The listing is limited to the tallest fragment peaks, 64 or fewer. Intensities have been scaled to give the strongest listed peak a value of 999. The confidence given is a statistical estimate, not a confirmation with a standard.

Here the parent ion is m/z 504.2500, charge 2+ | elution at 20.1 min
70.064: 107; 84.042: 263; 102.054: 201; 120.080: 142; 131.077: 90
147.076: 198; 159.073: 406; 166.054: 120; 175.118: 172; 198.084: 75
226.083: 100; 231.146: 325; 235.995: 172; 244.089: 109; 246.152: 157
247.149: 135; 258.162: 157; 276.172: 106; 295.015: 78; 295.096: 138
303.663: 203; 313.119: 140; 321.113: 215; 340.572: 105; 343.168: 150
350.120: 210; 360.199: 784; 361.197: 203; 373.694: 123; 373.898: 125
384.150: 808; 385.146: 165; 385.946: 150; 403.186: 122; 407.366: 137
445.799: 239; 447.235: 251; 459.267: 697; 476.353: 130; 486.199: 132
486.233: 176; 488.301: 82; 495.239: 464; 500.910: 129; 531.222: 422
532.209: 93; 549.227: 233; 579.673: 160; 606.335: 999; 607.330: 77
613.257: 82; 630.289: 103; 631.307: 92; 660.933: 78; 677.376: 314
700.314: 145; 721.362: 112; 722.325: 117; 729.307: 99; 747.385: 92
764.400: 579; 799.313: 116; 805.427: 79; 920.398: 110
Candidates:
  ENSAFVNAR, firm
Modifications: none
Elemental formula: C42H66N14O15
Matched intensity: 52%
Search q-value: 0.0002
Observed mass: 1006.485 Da
Order not fixed by the main ion series: E1-N2
Fragment matches:
- a1+, 102.054
- immonium F, 120.080
- y1+, 175.118
- b2-H2O+, 226.083
- b2+, 244.089
- y2+, 246.152
- b3-H2O+, 313.119
- y3-NH3+, 343.168
- y3+, 360.199
- y7-H2O++, 373.694
- b4-H2O+, 384.150
- y4+, 459.267
- parent-H2O++, 495.239
- b5-H2O+, 531.222
- b5-NH3+, 532.209
- b5+, 549.227
- y5+, 606.335
- b6-H2O+, 630.289
- y6+, 677.376
- y7-NH3+, 747.385
- y7+, 764.400

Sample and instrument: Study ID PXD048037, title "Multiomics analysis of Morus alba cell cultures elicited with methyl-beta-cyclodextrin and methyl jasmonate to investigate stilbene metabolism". Source species: Morus alba. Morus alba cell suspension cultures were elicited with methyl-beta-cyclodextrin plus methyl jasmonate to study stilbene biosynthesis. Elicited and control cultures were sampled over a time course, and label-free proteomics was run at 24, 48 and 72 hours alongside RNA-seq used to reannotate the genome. Recorded for this sample: material: suspension culture cells; extract: total protein, phenol extraction, tryptic digest; time: 72 h. Enzyme: trypsin. Mass spectrometer: 6550 iFunnel Q-TOF LC/MS. Fragmentation method: CID.